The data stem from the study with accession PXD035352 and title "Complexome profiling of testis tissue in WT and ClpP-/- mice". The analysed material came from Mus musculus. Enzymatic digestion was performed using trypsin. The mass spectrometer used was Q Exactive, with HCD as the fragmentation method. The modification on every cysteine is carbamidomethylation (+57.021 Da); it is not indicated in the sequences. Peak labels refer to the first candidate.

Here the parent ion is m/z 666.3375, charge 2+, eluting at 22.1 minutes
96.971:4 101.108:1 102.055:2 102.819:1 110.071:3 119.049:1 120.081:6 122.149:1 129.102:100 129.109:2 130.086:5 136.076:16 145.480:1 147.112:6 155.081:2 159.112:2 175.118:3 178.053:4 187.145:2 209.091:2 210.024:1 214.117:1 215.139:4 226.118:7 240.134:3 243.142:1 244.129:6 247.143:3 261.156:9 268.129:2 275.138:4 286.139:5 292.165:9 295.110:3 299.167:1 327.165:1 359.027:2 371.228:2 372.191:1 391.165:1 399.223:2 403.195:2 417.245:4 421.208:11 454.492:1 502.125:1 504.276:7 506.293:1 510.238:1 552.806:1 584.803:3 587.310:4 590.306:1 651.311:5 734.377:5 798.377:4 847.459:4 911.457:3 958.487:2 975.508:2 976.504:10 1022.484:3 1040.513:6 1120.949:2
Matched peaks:
101.108,immonium K
102.055,immonium E
120.081,immonium F
129.102,y1-H2O
130.086,y1-NH3
136.076,immonium Y
147.112,y1
244.129,y2-NH3
261.156,y2
275.138,b2-NH3
292.165,b2
371.228,KEL internal
391.165,M(+15.99)SGV internal
403.195,b3-H2O
417.245,y4
421.208,b3
504.276,y5
552.806,y10-CH4SO 2+
584.803,y10 2+
587.310,y6-CH4SO
651.311,y6
734.377,y7-CH4SO
798.377,y7
847.459,y8-CH4SO
911.457,y8
976.504,y9-CH4SO
1022.484,y9-H2O
1040.513,y9
Peptide call: YKELFM(+15.99)SGVNK, probability 0.99
Mods: oxidation on M6
Chemical formula: C60H94N14O18S
Monoisotopic mass: 1330.6591 Da
Error: +1.0 ppm
Matched intensity: 76%
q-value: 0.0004
Residues the ladder does not order: G8-V9